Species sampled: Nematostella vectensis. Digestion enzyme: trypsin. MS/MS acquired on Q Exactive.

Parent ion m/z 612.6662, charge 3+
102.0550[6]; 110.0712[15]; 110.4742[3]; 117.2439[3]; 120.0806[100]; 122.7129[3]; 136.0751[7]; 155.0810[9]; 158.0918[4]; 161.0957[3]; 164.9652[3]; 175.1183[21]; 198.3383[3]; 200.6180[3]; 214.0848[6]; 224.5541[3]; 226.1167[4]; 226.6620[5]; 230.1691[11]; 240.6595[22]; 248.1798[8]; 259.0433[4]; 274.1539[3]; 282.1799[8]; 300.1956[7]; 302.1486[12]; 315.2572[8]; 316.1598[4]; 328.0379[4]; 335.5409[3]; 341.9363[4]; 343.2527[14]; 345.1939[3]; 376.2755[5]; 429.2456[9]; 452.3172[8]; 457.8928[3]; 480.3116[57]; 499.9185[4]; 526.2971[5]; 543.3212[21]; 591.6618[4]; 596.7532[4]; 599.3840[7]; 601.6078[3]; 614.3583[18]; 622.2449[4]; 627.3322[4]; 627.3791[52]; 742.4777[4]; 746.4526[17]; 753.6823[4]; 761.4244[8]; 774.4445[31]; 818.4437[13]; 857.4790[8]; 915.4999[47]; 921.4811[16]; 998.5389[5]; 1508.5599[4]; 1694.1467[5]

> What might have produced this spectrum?
[+229.1629]-LHFFM[+15.9949]PGFAPLASR
Estimated probability: 99%

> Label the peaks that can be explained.
110.07 [immonium H]; 120.08 [immonium F]; 155.08 [int(PG)]; 158.09 [y1-NH3]; 175.12 [y1]; 230.17 [intact tag]; 240.66 [b2(2+)]; 282.18 [int(APL)]; 302.15 [int(PGF)]; 315.26 [a1]; 316.16 [y3-NH3]; 343.25 [b1]; 429.25 [y4-NH3]; 452.32 [a2]; 480.31 [b2]; 526.30 [y5-NH3]; 543.32 [y5]; 599.38 [a3]; 614.36 [y6]; 627.38 [b3]; 746.45 [a4]; 761.42 [y7]; 774.44 [b4]; 818.44 [y8]; 857.48 [b5-CH4SO]; 915.50 [y9]; 921.48 [b5]; 998.54 [y10-CH4SO]

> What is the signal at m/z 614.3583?
m/z: 614.3583 | Ion: y6 | Description: the last 6 residues (APLASR), charge 1+

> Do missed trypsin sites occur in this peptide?
Missed cleavages: none.

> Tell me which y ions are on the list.
y1, y5, y6, y7, y8 and y9.